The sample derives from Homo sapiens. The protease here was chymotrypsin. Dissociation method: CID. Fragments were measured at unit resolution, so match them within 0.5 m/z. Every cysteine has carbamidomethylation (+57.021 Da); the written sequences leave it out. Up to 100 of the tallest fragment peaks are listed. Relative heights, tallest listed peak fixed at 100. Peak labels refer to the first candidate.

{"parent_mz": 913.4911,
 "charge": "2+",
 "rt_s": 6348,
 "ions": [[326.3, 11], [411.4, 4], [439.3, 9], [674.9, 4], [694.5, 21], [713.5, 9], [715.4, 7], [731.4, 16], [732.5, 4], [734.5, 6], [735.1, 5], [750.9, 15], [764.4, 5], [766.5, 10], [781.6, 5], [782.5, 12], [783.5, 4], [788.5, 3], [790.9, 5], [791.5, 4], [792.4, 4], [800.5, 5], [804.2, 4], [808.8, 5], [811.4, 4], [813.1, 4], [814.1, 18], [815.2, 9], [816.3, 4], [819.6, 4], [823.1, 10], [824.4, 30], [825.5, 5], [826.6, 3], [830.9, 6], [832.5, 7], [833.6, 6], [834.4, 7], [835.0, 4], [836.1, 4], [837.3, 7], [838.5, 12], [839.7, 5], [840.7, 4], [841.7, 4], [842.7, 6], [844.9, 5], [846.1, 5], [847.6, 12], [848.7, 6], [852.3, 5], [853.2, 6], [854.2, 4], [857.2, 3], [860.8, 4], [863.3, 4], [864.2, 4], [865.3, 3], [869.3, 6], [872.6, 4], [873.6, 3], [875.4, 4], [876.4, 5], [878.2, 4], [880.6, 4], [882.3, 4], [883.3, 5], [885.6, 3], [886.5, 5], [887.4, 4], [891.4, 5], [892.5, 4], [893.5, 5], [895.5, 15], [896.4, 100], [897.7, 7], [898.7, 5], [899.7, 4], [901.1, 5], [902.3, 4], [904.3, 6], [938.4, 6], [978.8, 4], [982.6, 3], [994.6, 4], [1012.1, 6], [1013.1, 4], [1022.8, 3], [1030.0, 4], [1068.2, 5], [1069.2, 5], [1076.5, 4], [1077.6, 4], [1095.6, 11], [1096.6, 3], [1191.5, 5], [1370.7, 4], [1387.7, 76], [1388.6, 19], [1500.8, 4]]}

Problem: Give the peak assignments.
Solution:
mz,ion
731.4,y6
832.5,y7
1076.5,y9
1191.5,y10
1387.7,y12
694.5,y12++
1500.8,y13
750.9,y13++
326.3,b3
439.3,b4
994.6,b9
1095.6,b10
713.5,y6-H2O
1370.7,y12-NH3
838.5,b15-H2O++
411.4,a4
847.6,b15++ or b8-H2O
1096.6,b10 M+1
1388.6,y12 M+1

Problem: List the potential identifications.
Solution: IIVIPVDDETPRMTIN
How sure: confident

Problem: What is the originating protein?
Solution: FRAS1-related extracellular matrix protein 2 (FREM2, Q5SZK8), residues 1294 to 1309.